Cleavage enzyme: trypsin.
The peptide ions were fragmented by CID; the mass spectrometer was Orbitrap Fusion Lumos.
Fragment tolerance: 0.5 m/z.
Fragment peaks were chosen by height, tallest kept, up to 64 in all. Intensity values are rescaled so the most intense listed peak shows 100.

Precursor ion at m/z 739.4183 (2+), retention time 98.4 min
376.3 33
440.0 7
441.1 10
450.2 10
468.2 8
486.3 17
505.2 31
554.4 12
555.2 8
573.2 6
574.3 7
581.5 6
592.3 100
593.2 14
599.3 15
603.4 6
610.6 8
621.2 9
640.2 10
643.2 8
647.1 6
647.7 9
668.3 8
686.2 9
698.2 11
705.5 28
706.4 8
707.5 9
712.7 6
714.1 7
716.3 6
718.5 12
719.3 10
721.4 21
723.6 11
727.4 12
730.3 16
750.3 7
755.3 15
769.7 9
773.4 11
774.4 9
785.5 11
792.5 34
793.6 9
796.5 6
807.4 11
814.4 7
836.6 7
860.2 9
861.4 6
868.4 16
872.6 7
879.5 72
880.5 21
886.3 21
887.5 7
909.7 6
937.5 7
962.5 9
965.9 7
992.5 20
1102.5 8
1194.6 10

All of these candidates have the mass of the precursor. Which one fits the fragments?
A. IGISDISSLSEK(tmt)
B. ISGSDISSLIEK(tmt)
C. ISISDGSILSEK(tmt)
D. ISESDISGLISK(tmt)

Which one? A, IGISDISSLSEK(tmt).

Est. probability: 0.99
Annotation:
y(1)	376.3
y(2)	505.2
y(3)	592.3
y(4)	705.5
y(5)	792.5
y(6)	879.5
y(7)	992.5
y(8)++	554.4
y(9)	1194.6
b(5)	486.3
b(6)	599.3
b(8)	773.4
b(11)	1102.5
y(3)-H2O	574.3
y(6)-H2O	861.4
b(5)-H2O	468.2
b(7)-H2O	668.3
b(8)-H2O	755.3
b(9)-H2O	868.4
prec-H2O++	730.3
y(3) isotope	593.2
y(4) isotope	706.4
y(5) isotope	793.6
y(6) isotope	880.5